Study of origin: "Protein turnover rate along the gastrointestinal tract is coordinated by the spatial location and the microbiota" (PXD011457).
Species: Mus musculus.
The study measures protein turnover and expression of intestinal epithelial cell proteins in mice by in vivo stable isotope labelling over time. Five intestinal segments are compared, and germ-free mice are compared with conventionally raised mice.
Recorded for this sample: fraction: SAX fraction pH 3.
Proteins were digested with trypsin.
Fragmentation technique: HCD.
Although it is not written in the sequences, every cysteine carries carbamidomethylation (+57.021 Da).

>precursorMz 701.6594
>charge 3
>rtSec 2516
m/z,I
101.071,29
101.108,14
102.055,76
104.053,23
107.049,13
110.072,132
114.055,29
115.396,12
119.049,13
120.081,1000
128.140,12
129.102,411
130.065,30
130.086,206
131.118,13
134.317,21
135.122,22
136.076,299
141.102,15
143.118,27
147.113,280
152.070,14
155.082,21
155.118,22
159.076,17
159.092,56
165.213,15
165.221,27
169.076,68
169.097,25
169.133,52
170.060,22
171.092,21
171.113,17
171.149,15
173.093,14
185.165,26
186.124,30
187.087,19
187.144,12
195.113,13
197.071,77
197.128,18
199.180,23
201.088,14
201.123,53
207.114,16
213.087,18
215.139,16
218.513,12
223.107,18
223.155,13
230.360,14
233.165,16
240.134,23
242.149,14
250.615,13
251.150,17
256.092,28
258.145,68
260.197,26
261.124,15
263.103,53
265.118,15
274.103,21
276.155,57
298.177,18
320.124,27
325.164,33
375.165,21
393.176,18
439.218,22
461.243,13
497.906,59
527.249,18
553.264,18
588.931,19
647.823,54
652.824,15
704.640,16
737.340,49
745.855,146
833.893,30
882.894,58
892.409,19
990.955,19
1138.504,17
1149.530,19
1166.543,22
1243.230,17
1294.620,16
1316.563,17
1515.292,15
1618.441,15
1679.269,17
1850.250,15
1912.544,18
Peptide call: MAFDGTWKVDRNENYEK
Conf.: highly likely
PTMs: none
Elemental formula: C92H135N25O30S
Calculated monoisotopic mass: 2101.9527 Da
Precursor mass error: +1.7 ppm
Bonds covered: 6 of 16
Precursor neutral mass: 2101.956 Da
What each peak is: 101.108 (immonium K), 102.055 (immonium E), 104.053 (immonium M), 120.081 (immonium F), 129.102 (y1-H2O), 130.086 (y1-NH3), 136.076 (immonium Y), 147.113 (y1), 159.076 (internal GT), 159.092 (immonium W), 256.092 (internal DGT-H2O), 258.145 (y2-H2O), 263.103 (internal FD), 274.103 (internal DGT), 276.155 (y2), 320.124 (internal FDG), 439.218 (y3), 553.264 (y4), 647.823 (y10^2), 1166.543 (y9)